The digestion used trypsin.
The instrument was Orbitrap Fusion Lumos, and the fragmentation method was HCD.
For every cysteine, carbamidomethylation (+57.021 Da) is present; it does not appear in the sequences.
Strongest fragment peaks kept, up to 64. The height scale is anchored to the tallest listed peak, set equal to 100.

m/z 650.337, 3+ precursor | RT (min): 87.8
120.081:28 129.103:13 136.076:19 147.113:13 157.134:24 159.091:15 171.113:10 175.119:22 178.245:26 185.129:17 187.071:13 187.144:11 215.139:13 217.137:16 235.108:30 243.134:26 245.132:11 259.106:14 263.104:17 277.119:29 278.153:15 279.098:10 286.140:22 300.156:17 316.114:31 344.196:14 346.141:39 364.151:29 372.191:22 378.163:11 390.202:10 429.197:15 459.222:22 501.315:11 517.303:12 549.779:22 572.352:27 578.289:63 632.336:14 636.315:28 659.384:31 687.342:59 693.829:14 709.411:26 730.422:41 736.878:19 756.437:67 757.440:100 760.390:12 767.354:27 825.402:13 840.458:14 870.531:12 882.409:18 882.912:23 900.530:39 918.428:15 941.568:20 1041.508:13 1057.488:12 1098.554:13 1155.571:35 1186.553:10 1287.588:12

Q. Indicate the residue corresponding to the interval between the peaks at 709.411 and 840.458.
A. Subtraction gives 131.047, which matches the residue mass of methionine (M) (131.040).

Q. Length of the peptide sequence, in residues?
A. Peptide length = 20 residues.

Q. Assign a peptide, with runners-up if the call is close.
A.
1) DFTLVAFGGGGSMHAAALAR: 0.90

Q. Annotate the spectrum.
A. 578.289 y13 2+, 687.342 y15 2+, 346.141 b3-H2O, 1155.571 y13, 235.108 a2, 364.151 b3, 120.081 immonium F, 572.352 y6, 709.411 y7, 549.779 y12 2+, 459.222 b4-H2O, 175.119 y1, 736.878 y16 2+, 263.104 b2, 840.458 y8, 259.106 int GGGS, 1098.554 y12, 501.315 y5

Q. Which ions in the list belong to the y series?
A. y1, y5, y6, y7, y8, y12, y13, y15 and y16.

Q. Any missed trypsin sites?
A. Missed sites: 0.

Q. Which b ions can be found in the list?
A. b2 and b3.